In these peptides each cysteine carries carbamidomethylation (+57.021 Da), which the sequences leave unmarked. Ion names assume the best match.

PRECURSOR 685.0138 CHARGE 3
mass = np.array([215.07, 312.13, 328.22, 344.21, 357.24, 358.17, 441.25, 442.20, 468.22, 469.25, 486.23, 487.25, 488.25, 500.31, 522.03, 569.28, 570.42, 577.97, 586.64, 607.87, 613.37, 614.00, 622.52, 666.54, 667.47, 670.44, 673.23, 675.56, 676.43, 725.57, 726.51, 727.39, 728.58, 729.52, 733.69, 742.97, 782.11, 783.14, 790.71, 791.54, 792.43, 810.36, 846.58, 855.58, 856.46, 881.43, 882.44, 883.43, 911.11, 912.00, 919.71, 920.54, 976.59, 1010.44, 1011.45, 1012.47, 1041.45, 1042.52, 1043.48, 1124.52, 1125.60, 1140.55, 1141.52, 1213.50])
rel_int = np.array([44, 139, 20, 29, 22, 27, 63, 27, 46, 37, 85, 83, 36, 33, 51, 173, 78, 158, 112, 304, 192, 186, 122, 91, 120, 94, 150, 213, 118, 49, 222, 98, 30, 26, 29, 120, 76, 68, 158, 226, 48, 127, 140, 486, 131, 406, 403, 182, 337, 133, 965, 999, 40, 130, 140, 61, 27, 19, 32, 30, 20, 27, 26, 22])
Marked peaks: {"312.13": "y2 +MR[Label:13C(6)]", "569.28": "y4 +QE", "810.36": "y6 +QI", "881.43": "y7 +A", "1010.44": "y8 +E", "726.51": "y12^2+", "790.71": "y13^2+ +E", "855.58": "y14^2+ +E", "919.71": "y15^2+ +E", "976.59": "y16^2+ +L", "215.07": "b2 +TL", "344.21": "b3 +E", "673.23": "b6 +EEA", "1043.48": "b9 +K[Label:2H(4)]TH", "586.64": "b10^2+ +E", "622.52": "b11^2+ +A", "742.97": "b13^2+ +QI", "846.58": "y14-H2O^2+", "911.11": "y15-H2O^2+", "577.97": "b10-H2O^2+", "613.37": "b11-H2O^2+", "570.42": "y4 M+1"}
Best hit: TLEEEAK[Label:2H(4)]THEAQIQEMR[Label:13C(6)] [high]
PTMs: a SILAC label on K7 and a heavy SILAC label on R17
Precursor error: +0.2 ppm
Source protein: Myosin-9 (MYH9, P35579)
Position in protein: 1175-1191
Measured neutral mass: 2052.020 Da

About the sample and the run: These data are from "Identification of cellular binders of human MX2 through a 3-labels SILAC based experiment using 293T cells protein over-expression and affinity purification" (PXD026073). The specimen is from Homo sapiens. Conditions of this sample: strain: 293T; material: cell lysate; extract: streptavidin affinity purification. Proteins were subjected to digestion with trypsin. Spectra from LTQ Orbitrap Velos. MS2 resolution: low (0.5 m/z tolerance).